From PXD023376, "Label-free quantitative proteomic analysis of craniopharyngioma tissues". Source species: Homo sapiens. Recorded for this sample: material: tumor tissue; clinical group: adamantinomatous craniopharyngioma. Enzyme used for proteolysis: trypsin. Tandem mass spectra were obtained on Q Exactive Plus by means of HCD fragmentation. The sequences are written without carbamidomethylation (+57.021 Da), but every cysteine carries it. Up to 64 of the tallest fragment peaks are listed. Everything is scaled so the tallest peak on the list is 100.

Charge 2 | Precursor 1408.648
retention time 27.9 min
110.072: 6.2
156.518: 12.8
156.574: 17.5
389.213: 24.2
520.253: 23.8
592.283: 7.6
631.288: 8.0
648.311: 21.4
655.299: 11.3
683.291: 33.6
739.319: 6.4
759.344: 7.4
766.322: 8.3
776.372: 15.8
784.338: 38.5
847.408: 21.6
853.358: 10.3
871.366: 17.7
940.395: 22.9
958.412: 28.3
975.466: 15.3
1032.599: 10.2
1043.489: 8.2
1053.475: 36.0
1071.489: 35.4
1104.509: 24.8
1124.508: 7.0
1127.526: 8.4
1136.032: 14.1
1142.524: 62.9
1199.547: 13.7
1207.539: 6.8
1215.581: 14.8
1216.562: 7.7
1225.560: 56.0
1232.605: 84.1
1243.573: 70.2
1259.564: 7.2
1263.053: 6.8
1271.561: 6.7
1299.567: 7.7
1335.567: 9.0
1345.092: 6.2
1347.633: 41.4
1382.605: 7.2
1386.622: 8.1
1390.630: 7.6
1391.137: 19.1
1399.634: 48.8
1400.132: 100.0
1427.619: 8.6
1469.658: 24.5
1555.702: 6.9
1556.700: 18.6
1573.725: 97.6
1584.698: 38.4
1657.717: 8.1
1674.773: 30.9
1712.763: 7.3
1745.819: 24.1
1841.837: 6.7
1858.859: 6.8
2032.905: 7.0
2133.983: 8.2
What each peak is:
- 110.072: immonium H
- 389.213: y3
- 520.253: y4
- 631.288: y5-NH3
- 648.311: y5
- 655.299: a6
- 683.291: b6
- 759.344: y6-NH3
- 766.322: b7-H2O
- 776.372: y6
- 784.338: b7
- 847.408: y7
- 853.358: b8-H2O
- 871.366: b8
- 940.395: b9-H2O
- 958.412: b9
- 975.466: y8
- 1043.489: a10
- 1053.475: b10-H2O
- 1071.489: b10
- 1104.509: y9
- 1124.508: b11-H2O
- 1127.526: y20-NH3++
- 1136.032: y20++
- 1142.524: b11
- 1207.539: y21-NH3++
- 1215.581: y10-NH3
- 1225.560: b12-H2O
- 1232.605: y10
- 1243.573: b12
- 1259.564: y22++
- 1263.053: b23-NH3++
- 1271.561: b23++
- 1347.633: y11
- 1399.634: precursor-H2O++
- 1400.132: precursor-NH3++
- 1469.658: b14
- 1555.702: y13-H2O
- 1556.700: y13-NH3
- 1573.725: y13
- 1584.698: b15
- 1674.773: y14
- 1745.819: y15
- 1841.837: b17
- 2133.983: y19
Peptide: AINSCHTSSLATPEDKEQAQQMNQK (confidence 99%)
Modified residues: only the fixed ones; Elemental formula: C113H186N36O44S2; Explained intensity: 87%; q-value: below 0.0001; Protein: Prolactin (PRL, P01236); Taxon: Homo sapiens